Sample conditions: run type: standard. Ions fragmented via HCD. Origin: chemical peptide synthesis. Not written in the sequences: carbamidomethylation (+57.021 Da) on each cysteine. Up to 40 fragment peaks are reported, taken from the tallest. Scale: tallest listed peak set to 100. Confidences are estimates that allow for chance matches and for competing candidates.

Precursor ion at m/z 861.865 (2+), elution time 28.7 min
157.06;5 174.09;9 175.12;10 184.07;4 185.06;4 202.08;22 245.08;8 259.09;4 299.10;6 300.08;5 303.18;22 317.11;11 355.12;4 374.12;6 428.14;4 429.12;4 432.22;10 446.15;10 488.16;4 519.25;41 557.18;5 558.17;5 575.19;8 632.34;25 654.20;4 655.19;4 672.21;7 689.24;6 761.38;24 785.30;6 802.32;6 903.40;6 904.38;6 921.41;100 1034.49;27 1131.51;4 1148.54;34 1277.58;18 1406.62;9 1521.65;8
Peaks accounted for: 174.09 a2, 175.12 y1, 184.07 b2-H2O, 185.06 b2-NH3, 202.08 b2, 245.08 int(DE), 259.09 int(EE), 299.10 b3-H2O, 300.08 b3-NH3, 303.18 y2, 317.11 b3, 374.12 int(DEE), 428.14 b4-H2O, 429.12 b4-NH3, 432.22 y3, 446.15 b4, 488.16 int(DEEN), 519.25 y4, 557.18 b5-H2O, 558.17 b5-NH3, 575.19 b5, 632.34 y5, 672.21 b6-NH3, 689.24 b6, 761.38 y6, 785.30 b7-NH3, 802.32 b7, 903.40 y7-H2O, 904.38 y7-NH3, 921.41 y7, 1034.49 y8, 1131.51 y9-NH3, 1148.54 y9, 1277.58 y10, 1406.62 y11, 1521.65 y12
Peptide: NSDEENICELSEQR - very high
Formula: C66H107N21O31S; Explained intensity: 97%; Neutral mass: 1721.715 Da; Order not fixed by the main ion series: N1-S2